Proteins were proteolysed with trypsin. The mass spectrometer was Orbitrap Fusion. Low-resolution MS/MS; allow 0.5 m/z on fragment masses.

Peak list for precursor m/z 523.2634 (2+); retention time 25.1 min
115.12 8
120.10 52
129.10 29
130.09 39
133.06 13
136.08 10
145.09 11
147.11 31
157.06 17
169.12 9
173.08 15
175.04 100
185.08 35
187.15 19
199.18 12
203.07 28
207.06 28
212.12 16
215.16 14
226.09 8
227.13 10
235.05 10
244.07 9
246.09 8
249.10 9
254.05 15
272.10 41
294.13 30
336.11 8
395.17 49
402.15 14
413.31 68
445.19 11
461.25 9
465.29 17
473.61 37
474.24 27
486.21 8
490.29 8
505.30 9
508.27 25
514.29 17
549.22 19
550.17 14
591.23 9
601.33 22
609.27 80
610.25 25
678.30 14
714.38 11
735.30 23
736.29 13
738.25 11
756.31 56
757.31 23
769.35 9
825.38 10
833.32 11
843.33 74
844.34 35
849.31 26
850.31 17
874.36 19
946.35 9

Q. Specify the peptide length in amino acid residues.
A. The peptide is 9 residues long.

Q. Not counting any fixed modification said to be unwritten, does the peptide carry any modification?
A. No reportable modification.

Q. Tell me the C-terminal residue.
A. Lysine [K].

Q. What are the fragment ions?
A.
147.11 → y1 +K
294.13 → y2 +F
395.17 → y3 +T
508.27 → y4 +L
609.27 → y5 +T
756.31 → y6 +F
843.33 → y7 +S
203.07 → b2 +DS
129.10 → y1-H2O
490.29 → y4-H2O
825.38 → y7-H2O
185.08 → b2-H2O
272.10 → b3-H2O
175.04 → a2
514.29 → precursor-H2O++
120.10 → F immonium
610.25 → y5 13C
757.31 → y6 13C
844.34 → y7 13C

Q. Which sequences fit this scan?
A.
#1 DSSFTLTFK [very high]

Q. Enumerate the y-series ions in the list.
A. y1, y2, y3, y4, y5, y6 and y7.

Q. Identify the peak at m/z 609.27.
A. m/z 609.27 is due to y5, that is, the last 5 residues (TLTFK), charge 1+.

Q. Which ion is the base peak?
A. The peak at m/z 175.04 is a2: the first 2 residues (DS), charge 1+, minus CO.

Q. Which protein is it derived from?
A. Signal recognition particle 14 kDa protein (Srp14-RB, C7LAA2, Drosophila melanogaster), residues 34 to 42; number of other genes with the same peptide: 1.